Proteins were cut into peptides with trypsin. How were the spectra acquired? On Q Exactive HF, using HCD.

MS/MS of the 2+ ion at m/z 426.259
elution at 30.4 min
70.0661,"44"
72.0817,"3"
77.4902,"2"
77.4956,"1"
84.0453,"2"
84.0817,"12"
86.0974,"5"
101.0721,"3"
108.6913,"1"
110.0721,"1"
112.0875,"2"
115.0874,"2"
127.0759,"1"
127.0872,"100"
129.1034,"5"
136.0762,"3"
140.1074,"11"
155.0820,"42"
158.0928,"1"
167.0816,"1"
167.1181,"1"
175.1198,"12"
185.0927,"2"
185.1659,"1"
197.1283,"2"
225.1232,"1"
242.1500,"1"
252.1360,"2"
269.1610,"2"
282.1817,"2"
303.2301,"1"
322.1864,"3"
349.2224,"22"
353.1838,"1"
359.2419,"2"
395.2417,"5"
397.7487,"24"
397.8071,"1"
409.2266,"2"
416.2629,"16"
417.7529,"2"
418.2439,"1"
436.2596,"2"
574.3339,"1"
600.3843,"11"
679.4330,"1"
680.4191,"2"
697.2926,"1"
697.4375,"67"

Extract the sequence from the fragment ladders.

The precursor has m/z 426.259 and charge 2+, which gives a neutral mass of 850.503 Da.

y ions, from the C-terminus, starting at water plus a proton (19.018):
y1 175.1198: +156.1020 = R
y 359.2419: +184.1221 = a gap consistent with A + L/I
y 416.2629: +57.0210 = G
y 600.3843: +184.1214 = a gap consistent with A + L/I
y 697.4375: +97.0532 = P
What is left from the last y ion to MH+: 154.07 = a gap consistent with G + P

b ladder from the N-terminus, baseline proton = 1.007:
b2 155.0820: +154.0747 = a gap consistent with G + P
b3 252.1360: +97.0540 = P
b 436.2596: +184.1236 = a gap consistent with A + L/I
From the final b ion to the whole peptide (MH+ minus water): 397.24 = an unassigned stretch

Combined: {154.0747}P{184.1236}G{184.1221}R. These steps give only the mass of each gap.

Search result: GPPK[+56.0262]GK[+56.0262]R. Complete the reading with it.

Gap 154.0747 -> GP (154.074)
Gap 184.1236 -> K[+56.0262] (184.121)
Gap 184.1221 -> K[+56.0262] (184.121)
Peptide mass: 850.502 Da (calculated).

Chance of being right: 0.90
Explained peaks: 70.0661 imm P, 112.0875 imm R-NH3, 127.0872 a2, 155.0820 b2, 158.0928 y1-NH3, 175.1198 y1, 242.1500 int(K[+56.0262]G), 252.1360 b3, 282.1817 int(PK[+56.0262]), 349.2224 y5++, 359.2419 y2, 397.7487 y6++, 416.2629 y3, 418.2439 b4-H2O, 436.2596 b4, 600.3843 y4, 697.4375 y5